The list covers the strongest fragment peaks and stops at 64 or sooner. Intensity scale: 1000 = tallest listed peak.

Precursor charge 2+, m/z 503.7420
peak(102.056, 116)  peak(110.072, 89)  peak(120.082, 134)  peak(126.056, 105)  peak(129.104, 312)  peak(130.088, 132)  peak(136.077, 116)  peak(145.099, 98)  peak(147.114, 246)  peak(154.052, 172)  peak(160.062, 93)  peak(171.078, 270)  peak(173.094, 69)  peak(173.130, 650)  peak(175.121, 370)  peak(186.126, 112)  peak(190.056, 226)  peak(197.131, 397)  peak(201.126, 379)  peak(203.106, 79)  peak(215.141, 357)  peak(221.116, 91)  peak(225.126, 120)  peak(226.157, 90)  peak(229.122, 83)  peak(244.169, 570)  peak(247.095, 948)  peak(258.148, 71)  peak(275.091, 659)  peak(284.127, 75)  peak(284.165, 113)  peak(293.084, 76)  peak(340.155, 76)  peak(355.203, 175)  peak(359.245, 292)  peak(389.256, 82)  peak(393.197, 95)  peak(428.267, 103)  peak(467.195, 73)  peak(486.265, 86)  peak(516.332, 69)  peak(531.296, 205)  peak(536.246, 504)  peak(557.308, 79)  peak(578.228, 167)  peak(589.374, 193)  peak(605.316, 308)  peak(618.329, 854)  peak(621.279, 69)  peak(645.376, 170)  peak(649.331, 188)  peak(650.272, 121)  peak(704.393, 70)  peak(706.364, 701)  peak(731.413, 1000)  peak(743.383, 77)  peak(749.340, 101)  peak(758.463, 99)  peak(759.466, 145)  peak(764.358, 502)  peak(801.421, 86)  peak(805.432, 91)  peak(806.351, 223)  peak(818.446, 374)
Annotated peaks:
  147.11 y(1) +K
  244.17 y(2) +P
  536.25 y(4) +M(+31.99)E
  649.33 y(5) +I
  764.36 y(6) +D
  129.10 y(1)-H2O
  130.09 y(1)-NH3
  226.16 y(2)-H2O
  355.20 y(3)-H2O
  225.13 b(2)-H2O
  340.16 b(3)-H2O
  102.06 a(1)
  215.14 a(2)
Leading candidate: ELDIM(+31.99)EPK 90%
Modified residues: dioxidation on M5
Theoretical neutral mass: 1005.4689 Da
Precursor error: +0.6 ppm
Share of listed intensity explained: 23%
Cleavages seen: 5 of 7
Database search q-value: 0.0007

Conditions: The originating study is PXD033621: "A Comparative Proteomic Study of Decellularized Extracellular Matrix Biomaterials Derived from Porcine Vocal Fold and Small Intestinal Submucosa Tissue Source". Species of origin: Sus scrofa. Sample conditions: material: small intestinal submucosa; treatment: decellularized (commercial). Peptides were generated by digestion with trypsin. Note that the instrument was Orbitrap Fusion.